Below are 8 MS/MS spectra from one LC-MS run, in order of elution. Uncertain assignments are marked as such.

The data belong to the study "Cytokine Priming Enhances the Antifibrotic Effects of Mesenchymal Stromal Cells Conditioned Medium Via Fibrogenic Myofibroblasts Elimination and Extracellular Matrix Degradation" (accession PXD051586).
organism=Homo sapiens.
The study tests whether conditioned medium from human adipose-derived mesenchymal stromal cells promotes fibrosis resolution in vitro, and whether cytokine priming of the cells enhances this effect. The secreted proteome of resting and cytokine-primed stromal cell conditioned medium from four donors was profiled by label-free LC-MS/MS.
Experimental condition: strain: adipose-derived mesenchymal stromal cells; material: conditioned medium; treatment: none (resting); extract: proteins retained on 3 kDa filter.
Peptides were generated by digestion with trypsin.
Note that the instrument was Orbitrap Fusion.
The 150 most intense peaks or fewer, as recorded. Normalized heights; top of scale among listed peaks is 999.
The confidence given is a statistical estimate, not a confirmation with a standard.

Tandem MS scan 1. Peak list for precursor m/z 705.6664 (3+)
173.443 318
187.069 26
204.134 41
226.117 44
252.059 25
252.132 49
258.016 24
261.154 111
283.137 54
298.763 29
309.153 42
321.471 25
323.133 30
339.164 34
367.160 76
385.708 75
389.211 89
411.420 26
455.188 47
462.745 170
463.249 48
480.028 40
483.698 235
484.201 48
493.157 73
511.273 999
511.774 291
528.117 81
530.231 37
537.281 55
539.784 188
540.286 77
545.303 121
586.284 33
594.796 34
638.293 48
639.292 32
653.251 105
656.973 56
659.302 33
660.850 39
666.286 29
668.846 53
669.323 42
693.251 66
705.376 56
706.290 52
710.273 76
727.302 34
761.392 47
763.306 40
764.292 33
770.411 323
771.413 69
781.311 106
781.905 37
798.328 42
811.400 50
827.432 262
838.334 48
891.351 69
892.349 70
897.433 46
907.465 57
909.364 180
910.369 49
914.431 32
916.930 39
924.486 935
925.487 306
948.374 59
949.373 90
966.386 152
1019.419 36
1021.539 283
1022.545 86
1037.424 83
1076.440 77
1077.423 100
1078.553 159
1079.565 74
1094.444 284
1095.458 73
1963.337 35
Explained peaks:
y2 +GK 204.134
y3 +G 261.154
y4 +Q 389.211
y6 +GV 545.303
y8 +PQ 770.411
y8^2+ 385.708
y9 +G 827.432
y10 +P 924.486
y10^2+ 462.745
y11 +P 1021.539
y11^2+ 511.273
y12 +G 1078.553
y12^2+ 539.784
y20^2+ 916.930
b3 +GAP 226.117
b4 +G 283.137
b8 666.286
b9 +N[Deamidated] 781.311
b10 +G 838.334
b11 +A 909.364
b12 +Q 1037.424
b13 +G 1094.444
y10-NH3 907.465
b9-H2O 763.306
b11-H2O 891.351
b11-NH3 892.349
b12-H2O 1019.419
b13-H2O 1076.440
b13-NH3 1077.423
PGP internal 252.132
GPPG internal 309.153
PGPD internal 367.160
y10^2+ M+1 463.249
y11^2+ M+1 511.774
y12^2+ M+1 540.286
y8 M+1 771.413
b11 M+1 910.369
y10 M+1 925.487
y11 M+1 1022.545
y12 M+1 1079.565
Possible identities: {"GAPGPDGNN[Deamidated]GAQGPPGPQGVQGGK": 0.95}
Molecular formula: C87H135N29O33; Share of listed intensity explained: 71%

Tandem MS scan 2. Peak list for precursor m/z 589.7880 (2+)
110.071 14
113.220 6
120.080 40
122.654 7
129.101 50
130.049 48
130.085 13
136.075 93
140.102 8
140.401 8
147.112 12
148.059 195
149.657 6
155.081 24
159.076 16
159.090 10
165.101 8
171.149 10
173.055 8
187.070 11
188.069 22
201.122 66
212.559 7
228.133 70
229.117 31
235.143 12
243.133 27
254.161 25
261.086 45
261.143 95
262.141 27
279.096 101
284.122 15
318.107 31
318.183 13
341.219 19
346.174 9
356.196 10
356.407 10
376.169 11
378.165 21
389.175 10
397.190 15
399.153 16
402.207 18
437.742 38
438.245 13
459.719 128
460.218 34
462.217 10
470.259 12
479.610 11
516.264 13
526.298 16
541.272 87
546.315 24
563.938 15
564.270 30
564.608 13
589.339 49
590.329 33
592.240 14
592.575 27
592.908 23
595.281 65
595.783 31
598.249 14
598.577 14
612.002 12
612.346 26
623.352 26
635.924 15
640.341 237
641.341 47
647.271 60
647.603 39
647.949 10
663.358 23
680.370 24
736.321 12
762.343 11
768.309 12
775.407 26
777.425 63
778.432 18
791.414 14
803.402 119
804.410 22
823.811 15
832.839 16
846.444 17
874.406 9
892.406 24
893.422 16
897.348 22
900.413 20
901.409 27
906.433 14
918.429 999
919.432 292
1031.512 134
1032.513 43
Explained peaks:
y1 +E 148.059
y2 +I 261.143
y3 +D 376.169
b2 +RP 254.161
b5 +TGE 541.272
b6 +V 640.341
b7 +Y 803.402
b7^2+ 402.207
b8 +D 918.429
b8^2+ 459.719
b9 +I 1031.512
b9^2+ 516.264
y1-H2O 130.049
y2-H2O 243.133
b8-H2O 900.413
b8-NH3 901.409
a6 612.346
a7 775.407
TG internal 159.076
GE internal 187.070
EV-CO internal 201.122
EV internal 229.117
YD internal 279.096
VYD internal 378.165
imm Y 136.075
b8^2+ M+1 460.218
b6 M+1 641.341
b7 M+1 804.410
b8 M+1 919.432
b9 M+1 1032.513
Possible identities: {"RPTGEVYDIE": 0.99}
Molecular formula: C51H79N13O19; Share of listed intensity explained: 67%; Peptide ends: one end was not made by the enzyme

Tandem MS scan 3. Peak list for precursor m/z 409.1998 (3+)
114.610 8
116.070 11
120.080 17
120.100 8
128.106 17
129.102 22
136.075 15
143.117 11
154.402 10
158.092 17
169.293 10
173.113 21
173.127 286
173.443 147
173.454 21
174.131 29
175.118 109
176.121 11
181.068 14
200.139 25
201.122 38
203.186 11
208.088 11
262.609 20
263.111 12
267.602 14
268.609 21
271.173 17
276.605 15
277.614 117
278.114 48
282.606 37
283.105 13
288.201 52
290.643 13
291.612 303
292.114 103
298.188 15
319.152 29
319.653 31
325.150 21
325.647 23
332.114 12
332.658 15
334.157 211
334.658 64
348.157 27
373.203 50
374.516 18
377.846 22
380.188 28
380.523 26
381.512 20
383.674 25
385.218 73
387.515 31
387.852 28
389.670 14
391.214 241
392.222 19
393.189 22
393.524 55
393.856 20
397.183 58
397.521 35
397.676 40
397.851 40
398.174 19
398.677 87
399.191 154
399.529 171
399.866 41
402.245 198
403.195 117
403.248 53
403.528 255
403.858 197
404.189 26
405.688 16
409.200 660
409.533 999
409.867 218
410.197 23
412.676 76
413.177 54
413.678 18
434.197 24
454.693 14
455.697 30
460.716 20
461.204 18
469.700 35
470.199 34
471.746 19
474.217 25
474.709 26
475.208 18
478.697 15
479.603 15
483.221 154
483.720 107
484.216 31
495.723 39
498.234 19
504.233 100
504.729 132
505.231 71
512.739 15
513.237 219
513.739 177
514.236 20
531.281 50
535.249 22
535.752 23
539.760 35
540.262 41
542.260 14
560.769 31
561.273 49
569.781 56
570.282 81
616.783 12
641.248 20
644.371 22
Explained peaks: nothing assigned
Possible identities: unidentified

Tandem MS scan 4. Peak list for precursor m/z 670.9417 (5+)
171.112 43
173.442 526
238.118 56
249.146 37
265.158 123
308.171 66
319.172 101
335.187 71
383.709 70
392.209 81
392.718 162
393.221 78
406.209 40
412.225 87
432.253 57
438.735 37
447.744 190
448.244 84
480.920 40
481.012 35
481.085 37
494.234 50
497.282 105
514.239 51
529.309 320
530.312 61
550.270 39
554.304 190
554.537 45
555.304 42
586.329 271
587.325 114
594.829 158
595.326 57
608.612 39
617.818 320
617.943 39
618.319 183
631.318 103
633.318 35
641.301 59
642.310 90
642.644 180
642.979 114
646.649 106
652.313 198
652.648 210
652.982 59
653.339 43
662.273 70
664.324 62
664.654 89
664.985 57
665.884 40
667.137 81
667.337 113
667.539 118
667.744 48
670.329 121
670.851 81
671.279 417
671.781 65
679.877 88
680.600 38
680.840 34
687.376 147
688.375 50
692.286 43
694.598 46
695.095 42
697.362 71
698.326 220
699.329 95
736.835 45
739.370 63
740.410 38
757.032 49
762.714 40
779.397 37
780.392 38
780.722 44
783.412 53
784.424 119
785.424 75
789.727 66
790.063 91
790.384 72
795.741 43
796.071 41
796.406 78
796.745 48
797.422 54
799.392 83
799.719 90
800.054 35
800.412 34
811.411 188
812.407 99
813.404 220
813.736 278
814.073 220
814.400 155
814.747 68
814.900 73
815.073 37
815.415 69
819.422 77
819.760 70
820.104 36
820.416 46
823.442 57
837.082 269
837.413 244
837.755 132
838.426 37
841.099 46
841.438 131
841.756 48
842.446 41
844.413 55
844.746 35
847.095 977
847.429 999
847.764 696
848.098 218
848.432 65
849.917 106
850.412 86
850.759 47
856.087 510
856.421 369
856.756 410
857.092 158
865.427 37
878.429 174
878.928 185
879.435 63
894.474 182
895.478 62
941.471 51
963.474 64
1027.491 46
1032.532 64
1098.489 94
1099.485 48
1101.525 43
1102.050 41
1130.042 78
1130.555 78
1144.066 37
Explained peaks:
y3 +GSR 319.172
y4 +I 432.253
y5 +P 529.309
y5^2+ 265.158
y6 +G 586.329
y7 +T 687.376
y8 +P 784.424
y8^2+ 392.718
y9 +G 841.438
y26^3+ 795.741
y28^3+ +PG 847.095
b2 +GL 171.112
b3 +H 308.171
b5 +GE 494.234
b6 +F 641.301
b7 +G 698.326
b8 +L 811.411
b8^2+ 406.209
b17^2+ 815.415
b25^3+ 789.727
b26^3+ +A 813.404
b27^3+ +A 837.082
b28^3+ +G 856.087
y7-H2O^2+ 335.187
y8-H2O^2+ 383.709
y9-H2O 823.442
y9-H2O^2+ 412.225
y10-H2O 894.474
y10-H2O^2+ 447.744
a7 670.329
a8 783.412
prec-H2O^5+ 667.137
prec-NH3^5+ 667.337
y8^2+ M+1 393.221
y10-H2O^2+ M+1 448.244
y5 M+1 530.312
b6 M+1 642.310
prec-NH3^5+ M+1 667.539
prec-NH3^5+ M+2 667.744
y7 M+1 688.375
b7 M+1 699.329
y8 M+1 785.424
b25^3+ M+1 790.063
y26^3+ M+1 796.071
y26^3+ M+2 796.406
y26^3+ M+3 796.745
b8 M+1 812.407
b26^3+ M+1 813.736
b26^3+ M+2 814.073
b27^3+ M+1 837.413
b27^3+ M+2 837.755
y9 M+1 842.446
y28^3+ M+1 847.429
y28^3+ M+2 847.764
y28^3+ M+3 848.098
b28^3+ M+1 856.421
b28^3+ M+2 856.756
b28^3+ M+3 857.092
y10-H2O M+1 895.478
Possible identities: {"GLHGEFGLPGPAGPRGERGPPGESGAAGPTGPIGSR via the M+1 peak": 0.90}
Molecular formula: C144H225N47O46; Share of listed intensity explained: 58%

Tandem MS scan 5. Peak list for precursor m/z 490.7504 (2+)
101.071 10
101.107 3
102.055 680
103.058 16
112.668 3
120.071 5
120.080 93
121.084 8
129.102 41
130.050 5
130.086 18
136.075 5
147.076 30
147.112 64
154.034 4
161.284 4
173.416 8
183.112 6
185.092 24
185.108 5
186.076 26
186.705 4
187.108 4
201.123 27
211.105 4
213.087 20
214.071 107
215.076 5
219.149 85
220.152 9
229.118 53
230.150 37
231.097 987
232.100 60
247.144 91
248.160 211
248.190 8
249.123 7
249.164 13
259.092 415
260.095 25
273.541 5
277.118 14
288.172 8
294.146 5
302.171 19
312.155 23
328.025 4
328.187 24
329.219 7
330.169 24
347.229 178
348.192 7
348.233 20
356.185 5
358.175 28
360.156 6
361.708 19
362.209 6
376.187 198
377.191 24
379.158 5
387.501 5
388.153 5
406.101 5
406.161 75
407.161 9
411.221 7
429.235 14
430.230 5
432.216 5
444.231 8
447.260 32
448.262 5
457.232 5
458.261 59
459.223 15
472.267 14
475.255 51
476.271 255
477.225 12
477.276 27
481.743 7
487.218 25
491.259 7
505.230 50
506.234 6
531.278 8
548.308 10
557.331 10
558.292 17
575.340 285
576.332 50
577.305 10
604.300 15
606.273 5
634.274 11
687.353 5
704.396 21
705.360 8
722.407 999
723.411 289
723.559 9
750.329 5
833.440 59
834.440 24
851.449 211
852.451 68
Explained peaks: nothing assigned
Possible identities: no reliable match

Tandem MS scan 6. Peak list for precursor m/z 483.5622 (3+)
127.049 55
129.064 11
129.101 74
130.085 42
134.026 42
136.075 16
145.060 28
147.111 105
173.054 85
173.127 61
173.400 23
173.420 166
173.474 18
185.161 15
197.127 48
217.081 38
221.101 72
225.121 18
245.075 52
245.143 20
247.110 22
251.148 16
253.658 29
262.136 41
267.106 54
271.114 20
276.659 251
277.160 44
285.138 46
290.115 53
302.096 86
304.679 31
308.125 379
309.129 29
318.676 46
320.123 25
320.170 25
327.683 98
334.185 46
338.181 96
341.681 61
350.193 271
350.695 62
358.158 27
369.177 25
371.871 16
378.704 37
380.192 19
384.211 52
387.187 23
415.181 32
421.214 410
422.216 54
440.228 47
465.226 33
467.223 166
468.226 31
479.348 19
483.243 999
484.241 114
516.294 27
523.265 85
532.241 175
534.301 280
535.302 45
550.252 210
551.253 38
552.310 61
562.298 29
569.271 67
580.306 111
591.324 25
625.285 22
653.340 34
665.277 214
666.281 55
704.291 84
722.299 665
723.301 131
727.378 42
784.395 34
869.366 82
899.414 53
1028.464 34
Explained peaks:
y1 +K 147.111
y2 +C[Carboxymethyl] 308.125
y3 +L 421.214
y4 +E 550.252
y5 +D 665.277
y6 +G 722.299
y7 +F 869.366
b3 +SLH 338.181
b4 +T[Formyl] 467.223
b5 +L 580.306
b6 +F 727.378
b7 +G 784.395
b8 +D 899.414
b9 +E 1028.464
y1-H2O 129.101
y1-NH3 130.085
y2-H2O 290.115
y4-H2O 532.241
y6-H2O 704.291
b3-H2O 320.170
b5-H2O 562.298
a2 173.127
a5 552.310
GD-CO internal 145.060
GD internal 173.054
DE-CO internal 217.081
DE internal 245.075
LH internal 251.148
HT[Formyl] internal 267.106
GDE internal 302.096
FGD internal 320.123
DEL internal 358.158
LHT[Formyl] internal 380.192
GDEL internal 415.181
y2 M+1 309.129
y3 M+1 422.216
b4 M+1 468.226
y4 M+1 551.253
y5 M+1 666.281
y6 M+1 723.301
Possible identities: {"SLHT[Formyl]LFGDELC[Carboxymethyl]K": 0.85, "anything else": 0.15}
Molecular formula: C63H97N15O22S; Share of listed intensity explained: 53%

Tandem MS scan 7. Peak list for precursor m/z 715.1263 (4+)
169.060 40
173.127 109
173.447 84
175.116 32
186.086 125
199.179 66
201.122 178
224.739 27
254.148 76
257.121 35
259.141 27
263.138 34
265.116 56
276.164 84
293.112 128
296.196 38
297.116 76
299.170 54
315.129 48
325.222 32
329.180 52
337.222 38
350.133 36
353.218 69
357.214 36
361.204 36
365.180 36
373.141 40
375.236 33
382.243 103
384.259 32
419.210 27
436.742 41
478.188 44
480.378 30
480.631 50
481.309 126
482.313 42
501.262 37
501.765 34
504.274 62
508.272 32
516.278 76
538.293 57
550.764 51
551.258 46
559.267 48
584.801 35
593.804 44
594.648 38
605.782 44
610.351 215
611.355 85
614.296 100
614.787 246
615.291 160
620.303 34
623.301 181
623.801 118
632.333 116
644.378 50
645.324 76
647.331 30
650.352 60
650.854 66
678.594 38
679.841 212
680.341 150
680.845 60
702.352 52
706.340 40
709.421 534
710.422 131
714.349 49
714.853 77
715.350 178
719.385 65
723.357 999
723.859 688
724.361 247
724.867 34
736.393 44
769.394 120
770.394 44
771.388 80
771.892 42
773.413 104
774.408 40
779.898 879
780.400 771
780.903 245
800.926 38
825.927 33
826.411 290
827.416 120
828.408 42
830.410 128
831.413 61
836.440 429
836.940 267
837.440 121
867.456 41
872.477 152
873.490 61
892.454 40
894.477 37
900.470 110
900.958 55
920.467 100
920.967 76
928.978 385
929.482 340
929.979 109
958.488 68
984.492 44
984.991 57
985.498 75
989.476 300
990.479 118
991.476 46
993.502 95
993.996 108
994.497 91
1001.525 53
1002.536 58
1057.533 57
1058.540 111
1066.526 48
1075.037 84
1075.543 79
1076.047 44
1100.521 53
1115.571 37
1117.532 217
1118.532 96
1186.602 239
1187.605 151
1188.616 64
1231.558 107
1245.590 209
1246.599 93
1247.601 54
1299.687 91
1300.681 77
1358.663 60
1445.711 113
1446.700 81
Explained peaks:
y1 +R 175.116
y2 +T 276.164
y3 +V 375.236
y4 +E 504.274
y5 +Q 632.333
y6 +H 769.394
y7 +G 826.411
y8 +Y 989.476
y9 +Q 1117.532
y9^2+ 559.267
y10 +Q 1245.590
y10^2+ 623.301
y11 +I 1358.663
y11^2+ 679.841
y12 +S 1445.711
y12^2+ 723.357
y13^2+ +I 779.898
y14^2+ +L 836.440
y15^2+ +Q 900.470
y16^2+ +G 928.978
y17^2+ +E 993.502
y18^2+ +Y 1075.037
b3 +GLK[Carboxymethyl] 357.214
b6 +PGV 610.351
b7 +V 709.421
b8 +Y 872.477
b8^2+ 436.742
b9 +E 1001.525
b9^2+ 501.262
b10 +G 1058.540
b11 +Q 1186.602
b11^2+ 593.804
b12 +L 1299.687
b12^2+ 650.352
b22^3+ 828.408
y2-NH3 259.141
y9-NH3 1100.521
y9-NH3^2+ 550.764
y10-H2O^2+ 614.296
y10-NH3^2+ 614.787
y13-NH3^2+ 771.388
y16-NH3^2+ 920.467
y18-NH3^2+ 1066.526
y19-H2O^2+ 1115.571
b9-NH3 984.492
b11-H2O^2+ 584.801
IS-CO internal 173.127
GQ internal 186.086
IS internal 201.122
PGV internal 254.148
QQ internal 257.121
VY internal 263.138
YE-CO internal 265.116
YE internal 293.112
EGQ-H2O internal 297.116
GQL internal 299.170
EGQ internal 315.129
SIQ internal 329.180
YEG internal 350.133
PGVV internal 353.218
YEGQ internal 478.188
PGVVY internal 516.278
PGVVYE internal 645.324
b9^2+ M+1 501.765
b6 M+1 611.355
y10-NH3^2+ M+1 615.291
y10^2+ M+1 623.801
b12^2+ M+1 650.854
y11^2+ M+1 680.341
y11^2+ M+2 680.845
b7 M+1 710.422
y12^2+ M+1 723.859
y12^2+ M+2 724.361
y12^2+ M+3 724.867
y6 M+1 770.394
y13-NH3^2+ M+1 771.892
y13^2+ M+1 780.400
y13^2+ M+2 780.903
y7 M+1 827.416
y14^2+ M+1 836.940
y14^2+ M+2 837.440
y16-NH3^2+ M+1 920.967
y16^2+ M+1 929.482
y16^2+ M+2 929.979
y8 M+1 990.479
y8 M+2 991.476
y17^2+ M+1 993.996
y17^2+ M+2 994.497
b9 M+1 1002.536
y18^2+ M+1 1075.543
y18^2+ M+2 1076.047
y9 M+1 1118.532
b11 M+1 1187.605
b11 M+2 1188.616
y10 M+1 1246.599
y10 M+2 1247.601
b12 M+1 1300.681
Possible identities: {"GLK[Carboxymethyl]PGVVYEGQLISIQQYGHQEVTR": 0.70, "anything else": 0.30}

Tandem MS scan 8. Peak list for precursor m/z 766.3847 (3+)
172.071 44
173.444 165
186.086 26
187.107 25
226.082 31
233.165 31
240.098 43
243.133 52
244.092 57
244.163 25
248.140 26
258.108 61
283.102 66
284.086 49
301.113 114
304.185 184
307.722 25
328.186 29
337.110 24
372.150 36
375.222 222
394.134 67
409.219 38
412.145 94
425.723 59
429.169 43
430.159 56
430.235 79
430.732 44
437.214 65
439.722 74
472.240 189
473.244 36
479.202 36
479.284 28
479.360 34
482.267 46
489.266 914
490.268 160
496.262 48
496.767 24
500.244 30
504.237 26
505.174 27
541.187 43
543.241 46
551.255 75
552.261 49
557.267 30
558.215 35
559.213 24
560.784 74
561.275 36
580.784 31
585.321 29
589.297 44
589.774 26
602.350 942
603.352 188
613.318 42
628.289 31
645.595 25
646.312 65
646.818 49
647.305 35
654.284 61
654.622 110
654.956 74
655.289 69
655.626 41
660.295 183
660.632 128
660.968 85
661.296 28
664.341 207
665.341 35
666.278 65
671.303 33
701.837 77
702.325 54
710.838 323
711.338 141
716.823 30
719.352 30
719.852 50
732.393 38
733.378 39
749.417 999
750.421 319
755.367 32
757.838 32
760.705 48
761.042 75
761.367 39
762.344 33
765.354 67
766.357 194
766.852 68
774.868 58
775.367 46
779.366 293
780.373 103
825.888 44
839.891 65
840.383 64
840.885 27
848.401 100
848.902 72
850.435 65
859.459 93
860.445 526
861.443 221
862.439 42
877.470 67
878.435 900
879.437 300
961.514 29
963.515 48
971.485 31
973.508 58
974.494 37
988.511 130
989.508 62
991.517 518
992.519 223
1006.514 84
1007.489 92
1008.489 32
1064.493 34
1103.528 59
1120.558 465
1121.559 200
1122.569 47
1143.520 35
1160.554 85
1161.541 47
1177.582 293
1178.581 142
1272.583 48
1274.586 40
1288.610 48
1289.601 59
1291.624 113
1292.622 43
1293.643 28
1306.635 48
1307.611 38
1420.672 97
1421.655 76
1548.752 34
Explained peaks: nothing assigned
Possible identities: unidentified